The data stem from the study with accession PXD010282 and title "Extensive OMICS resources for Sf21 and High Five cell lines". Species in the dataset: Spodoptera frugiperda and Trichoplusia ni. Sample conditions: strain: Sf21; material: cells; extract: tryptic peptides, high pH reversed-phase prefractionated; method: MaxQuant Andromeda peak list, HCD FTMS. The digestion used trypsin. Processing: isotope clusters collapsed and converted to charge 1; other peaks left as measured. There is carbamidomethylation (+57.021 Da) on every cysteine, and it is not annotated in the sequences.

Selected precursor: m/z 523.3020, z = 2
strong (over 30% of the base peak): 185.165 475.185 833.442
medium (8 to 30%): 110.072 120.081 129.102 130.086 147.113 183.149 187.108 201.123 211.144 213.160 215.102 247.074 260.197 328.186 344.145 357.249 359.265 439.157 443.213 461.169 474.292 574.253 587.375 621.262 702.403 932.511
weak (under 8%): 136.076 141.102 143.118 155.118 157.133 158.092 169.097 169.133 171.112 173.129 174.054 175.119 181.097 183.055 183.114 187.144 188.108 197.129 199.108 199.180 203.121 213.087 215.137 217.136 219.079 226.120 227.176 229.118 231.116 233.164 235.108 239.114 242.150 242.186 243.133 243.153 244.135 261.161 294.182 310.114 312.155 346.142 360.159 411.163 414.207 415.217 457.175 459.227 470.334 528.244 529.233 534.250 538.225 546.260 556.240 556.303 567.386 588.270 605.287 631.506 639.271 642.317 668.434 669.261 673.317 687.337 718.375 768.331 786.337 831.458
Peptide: IVMDIDVLK
Confidence: confident, 99%
Calculated mass: 1044.5889 Da
Precursor mass error: +0.5 ppm
Share of listed intensity explained: 51%
Bonds covered: 8 of 8
Specificity: one end was not made by the enzyme
Residues the ladder does not order: none
Fragment matches:
mz,ion
129.10,y1-H2O
130.09,y1-NH3
147.11,y1
185.17,a2
213.16,b2
242.19,y2-H2O
260.20,y2
328.19,int. IDV
344.15,int. DID
346.14,int. VMD
359.27,y3
360.16,int. MDI
443.21,int. DIDV
459.23,b4
474.29,y4
475.19,int. MDID
587.38,y5
687.34,b6
702.40,y6
833.44,y7
932.51,y8